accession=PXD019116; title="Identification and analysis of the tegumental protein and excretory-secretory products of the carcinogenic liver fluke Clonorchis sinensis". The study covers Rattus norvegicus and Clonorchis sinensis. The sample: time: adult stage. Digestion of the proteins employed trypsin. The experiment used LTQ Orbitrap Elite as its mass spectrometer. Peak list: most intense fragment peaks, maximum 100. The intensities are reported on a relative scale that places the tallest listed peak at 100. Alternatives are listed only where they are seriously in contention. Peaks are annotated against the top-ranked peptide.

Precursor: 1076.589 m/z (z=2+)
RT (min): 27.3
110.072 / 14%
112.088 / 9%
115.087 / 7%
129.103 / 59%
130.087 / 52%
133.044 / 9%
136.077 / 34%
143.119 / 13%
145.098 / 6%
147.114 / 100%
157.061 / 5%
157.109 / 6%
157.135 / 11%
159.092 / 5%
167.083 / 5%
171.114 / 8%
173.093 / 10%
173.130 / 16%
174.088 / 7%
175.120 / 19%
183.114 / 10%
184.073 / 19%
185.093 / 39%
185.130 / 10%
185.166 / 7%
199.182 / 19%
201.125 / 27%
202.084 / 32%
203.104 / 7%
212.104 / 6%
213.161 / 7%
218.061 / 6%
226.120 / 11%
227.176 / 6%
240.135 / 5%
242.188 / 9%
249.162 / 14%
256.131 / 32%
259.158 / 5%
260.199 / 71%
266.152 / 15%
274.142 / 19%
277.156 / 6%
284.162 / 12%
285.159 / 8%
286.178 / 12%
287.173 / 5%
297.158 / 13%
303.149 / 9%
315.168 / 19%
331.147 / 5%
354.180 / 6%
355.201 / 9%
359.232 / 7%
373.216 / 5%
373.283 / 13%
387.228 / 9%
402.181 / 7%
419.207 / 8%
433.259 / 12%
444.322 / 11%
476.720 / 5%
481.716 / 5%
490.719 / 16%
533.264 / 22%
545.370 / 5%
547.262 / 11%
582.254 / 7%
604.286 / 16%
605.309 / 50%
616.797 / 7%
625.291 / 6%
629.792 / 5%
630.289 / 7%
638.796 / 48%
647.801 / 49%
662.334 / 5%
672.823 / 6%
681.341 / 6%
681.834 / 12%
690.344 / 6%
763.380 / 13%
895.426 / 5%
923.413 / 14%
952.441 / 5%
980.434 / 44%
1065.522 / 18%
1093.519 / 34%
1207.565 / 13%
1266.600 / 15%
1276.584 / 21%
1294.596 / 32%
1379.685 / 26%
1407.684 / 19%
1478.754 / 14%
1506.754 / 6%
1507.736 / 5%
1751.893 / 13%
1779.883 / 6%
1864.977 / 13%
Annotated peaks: y1 +K (147.11), y2 +I (260.20), y3 +I (373.28), y4 +A (444.32), y5 +T (545.37), b2 +IY (277.16), b3 +R (433.26), b5 +GD (605.31), b6 +G (662.33), b7 +T (763.38), b8 +C(cam) (923.41), b9 +G (980.43), b10 +I (1093.52), b10^2+ (547.26), b11 +N (1207.57), b11^2+ (604.29), b12 +S (1294.60), b12^2+ (647.80), b13 +I (1407.68), b14 +V (1506.75), b17 +TTA (1779.88), y1-H2O (129.10), y1-NH3 (130.09), y2-H2O (242.19), b12-H2O (1276.58), b12-H2O^2+ (638.80), a2 (249.16), a9 (952.44), a10 (1065.52), a12 (1266.60), a13 (1379.69), a14 (1478.75), a17 (1751.89), internal GI-CO (143.12), internal TA-CO (145.10), internal AI-CO (157.14), internal GI (171.11), internal TA (173.09), internal SI-CO (173.13), internal NS-CO (174.09), internal SI-H2O (183.11), internal NS-H2O (184.07), internal TT-H2O (185.09), internal AI (185.13), internal IV-CO (185.17), internal II-CO (199.18), internal SI (201.13), internal NS (202.08), internal TT (203.10), internal IV (213.16), internal C(cam)G (218.06), internal II (227.18), internal TTA-H2O (256.13), internal TTA (274.14), internal GIN (285.16), internal TAI (286.18), internal INS-H2O (297.16), internal INS (315.17), internal C(cam)GI (331.15), internal TTAI (387.23), Imm-R-NH3 (112.09), Imm-C(cam) (133.04), Imm-Y (136.08)
Peptide: IYRGDGTC(cam)GINSIVTTAIIK (confidence 99%)
Mods: carbamidomethylation on C8 | Theoretical neutral mass: 2151.1358 Da | Share of listed intensity explained: 80% | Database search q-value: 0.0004 | Precursor neutral mass: 2151.163 Da | Order not fixed by the main ion series: I1-Y2, G4-D5